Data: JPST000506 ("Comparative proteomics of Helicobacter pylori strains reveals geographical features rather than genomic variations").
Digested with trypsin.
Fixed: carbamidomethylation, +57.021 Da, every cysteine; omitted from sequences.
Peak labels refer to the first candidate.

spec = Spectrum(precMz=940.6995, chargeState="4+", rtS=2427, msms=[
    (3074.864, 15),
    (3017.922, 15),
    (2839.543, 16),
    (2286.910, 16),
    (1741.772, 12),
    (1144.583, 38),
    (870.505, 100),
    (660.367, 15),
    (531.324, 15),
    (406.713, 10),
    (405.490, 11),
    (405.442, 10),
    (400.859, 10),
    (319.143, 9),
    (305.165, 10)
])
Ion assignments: y5 at 531.324, y6 at 660.367, y8 at 870.505, y10 at 1144.583
Peptide: TTDLNNMCMFDGYTHYLNLVLVNCPIELSGVR
ID confidence: 0.60
Alternative assignments: none of these - 0.40
Precursor neutral mass: 3758.769 Da